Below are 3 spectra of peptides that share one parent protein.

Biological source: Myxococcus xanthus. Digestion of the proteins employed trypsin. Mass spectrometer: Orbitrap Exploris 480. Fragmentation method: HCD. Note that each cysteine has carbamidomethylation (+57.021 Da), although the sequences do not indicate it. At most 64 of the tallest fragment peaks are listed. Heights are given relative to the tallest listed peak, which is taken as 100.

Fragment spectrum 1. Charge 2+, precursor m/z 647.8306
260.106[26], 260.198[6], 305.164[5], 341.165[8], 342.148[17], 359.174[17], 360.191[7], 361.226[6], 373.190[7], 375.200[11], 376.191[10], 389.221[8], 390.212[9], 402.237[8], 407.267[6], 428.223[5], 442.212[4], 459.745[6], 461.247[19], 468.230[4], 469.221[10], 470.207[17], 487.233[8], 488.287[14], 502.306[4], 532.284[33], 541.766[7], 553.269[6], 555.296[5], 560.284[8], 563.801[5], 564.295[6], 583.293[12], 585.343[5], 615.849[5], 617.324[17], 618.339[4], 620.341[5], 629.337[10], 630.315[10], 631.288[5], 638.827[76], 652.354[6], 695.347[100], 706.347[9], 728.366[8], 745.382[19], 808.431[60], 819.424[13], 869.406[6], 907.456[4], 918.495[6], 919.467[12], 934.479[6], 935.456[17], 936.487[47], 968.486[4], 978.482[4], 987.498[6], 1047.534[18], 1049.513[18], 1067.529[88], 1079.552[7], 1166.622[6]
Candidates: {"QVMQIYAATNR": 0.99}
Peak assignments: {"390.21": "y_3", "461.25": "y_4", "532.28": "y_5", "695.35": "y_6", "808.43": "y_7", "936.49": "y_8", "1067.53": "y_9", "359.17": "b_3", "487.23": "b_4", "919.47": "y_8-NH3", "459.75": "y_8-H2O++", "1049.51": "y_9-H2O", "341.17": "b_3-H2O", "342.15": "b_3-NH3", "469.22": "b_4-H2O", "470.21": "b_4-NH3", "583.29": "b_5-NH3", "638.83": "precursor-H2O++", "260.11": "int. MQ", "373.19": "int. MQI"}

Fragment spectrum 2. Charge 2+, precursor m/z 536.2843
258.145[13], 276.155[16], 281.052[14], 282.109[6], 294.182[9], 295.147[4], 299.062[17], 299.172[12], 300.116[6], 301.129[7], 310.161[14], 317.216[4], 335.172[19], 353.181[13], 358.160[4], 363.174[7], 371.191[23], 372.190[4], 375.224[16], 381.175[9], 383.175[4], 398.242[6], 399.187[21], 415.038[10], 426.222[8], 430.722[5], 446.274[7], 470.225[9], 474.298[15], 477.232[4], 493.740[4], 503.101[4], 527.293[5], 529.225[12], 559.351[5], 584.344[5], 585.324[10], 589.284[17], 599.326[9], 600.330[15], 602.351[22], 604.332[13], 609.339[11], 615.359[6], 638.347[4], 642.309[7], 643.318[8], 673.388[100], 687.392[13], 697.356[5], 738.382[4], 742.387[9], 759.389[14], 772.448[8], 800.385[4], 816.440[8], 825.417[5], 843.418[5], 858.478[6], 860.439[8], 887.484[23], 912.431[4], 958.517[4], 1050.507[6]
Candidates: {"(pyro)-QSTVAQVVEK": 0.90}
Peak assignments: {"276.16": "y_2", "375.22": "y_3", "602.35": "y_5", "673.39": "y_6", "300.12": "b_3", "399.19": "b_4", "470.23": "b_5", "697.36": "b_7", "258.15": "y_2-H2O", "584.34": "y_5-H2O", "585.32": "y_5-NH3", "282.11": "b_3-H2O", "381.18": "b_4-H2O", "371.19": "a_4", "299.17": "int. VAQ", "398.24": "int. VAQV"}

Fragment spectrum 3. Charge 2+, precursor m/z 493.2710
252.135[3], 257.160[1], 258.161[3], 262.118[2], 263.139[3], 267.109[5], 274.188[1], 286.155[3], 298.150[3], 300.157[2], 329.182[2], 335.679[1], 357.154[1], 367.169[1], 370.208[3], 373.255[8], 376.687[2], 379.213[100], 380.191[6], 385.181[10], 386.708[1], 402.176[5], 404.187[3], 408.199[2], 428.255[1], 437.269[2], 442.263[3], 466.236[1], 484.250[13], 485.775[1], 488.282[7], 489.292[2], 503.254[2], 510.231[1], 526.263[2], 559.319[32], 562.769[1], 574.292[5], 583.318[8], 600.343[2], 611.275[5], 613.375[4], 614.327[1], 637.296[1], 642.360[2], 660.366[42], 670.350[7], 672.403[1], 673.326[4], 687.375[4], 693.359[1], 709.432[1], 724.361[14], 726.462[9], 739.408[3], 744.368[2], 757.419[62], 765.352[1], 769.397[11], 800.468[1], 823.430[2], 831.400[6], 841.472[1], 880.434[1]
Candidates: {"DIPTADVVR": 0.99}
Peak assignments: {"274.19": "y_2", "373.26": "y_3", "488.28": "y_4", "559.32": "y_5", "660.37": "y_6", "757.42": "y_7", "379.21": "y_7++", "257.16": "y_2-NH3", "642.36": "y_6-H2O", "739.41": "y_7-H2O", "370.21": "y_7-H2O++"}
Looks chimeric with: GVSAFSYTR [z=2] - y_4 526.26, y_5 673.33, y_6 744.37, y_7 831.40

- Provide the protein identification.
  ATP synthase subunit alpha (atpA, Q07405).

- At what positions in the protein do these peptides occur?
  QSTVAQVVEK (202-211), QVMQIYAATNR (433-443), DIPTADVVR (454-462).

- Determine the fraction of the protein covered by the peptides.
  They account for 30 of the protein's 515 residues (6%).